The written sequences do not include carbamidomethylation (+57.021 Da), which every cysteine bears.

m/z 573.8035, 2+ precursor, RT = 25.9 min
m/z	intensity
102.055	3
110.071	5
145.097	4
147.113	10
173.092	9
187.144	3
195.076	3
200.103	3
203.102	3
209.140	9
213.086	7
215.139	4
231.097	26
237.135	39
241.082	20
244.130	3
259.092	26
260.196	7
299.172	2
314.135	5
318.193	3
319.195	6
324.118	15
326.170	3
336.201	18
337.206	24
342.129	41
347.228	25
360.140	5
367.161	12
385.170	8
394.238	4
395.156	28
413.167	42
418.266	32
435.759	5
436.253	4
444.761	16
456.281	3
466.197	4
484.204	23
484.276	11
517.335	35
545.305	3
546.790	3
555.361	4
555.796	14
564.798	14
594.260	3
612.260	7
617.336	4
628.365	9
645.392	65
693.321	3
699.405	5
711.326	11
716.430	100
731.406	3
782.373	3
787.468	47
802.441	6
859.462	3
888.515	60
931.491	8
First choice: EETAAQVASLK - 99%
Elemental formula: C48H83N13O19
Calculated monoisotopic mass: 1145.5928 Da
Error: -0.3 ppm
Explained intensity: 71%
Backbone bonds with an ion: 9 of 10
Observed mass: 1145.592 Da
Identified fragments:
- y1, 147.113
- y2, 260.196
- y3, 347.228
- y4, 418.266
- y5, 517.335
- y6, 645.392
- y7, 716.430
- y8, 787.468
- y8++, 394.238
- y9, 888.515
- y9++, 444.761
- b2, 259.092
- b3, 360.140
- y6-NH3, 628.365
- y7-NH3, 699.405
- y9-H2O++, 435.759
- b2-H2O, 241.082
- b3-H2O, 342.129
- b4-H2O, 413.167
- b5-H2O, 484.204
- b6-H2O, 612.260
- b7-H2O, 711.326
- b8-H2O, 782.373
- a1, 102.055
- a2, 231.097
- parent-H2O++, 564.798
- int. TA-CO, 145.097
- int. TA, 173.092
- int. AQ, 200.103
- int. TAA, 244.130
- int. AQV, 299.172

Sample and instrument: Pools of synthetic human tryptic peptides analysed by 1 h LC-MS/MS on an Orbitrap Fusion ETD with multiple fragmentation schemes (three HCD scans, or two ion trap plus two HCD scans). The sample: run type: standard. Peptides were fragmented with HCD. Origin: chemical peptide synthesis.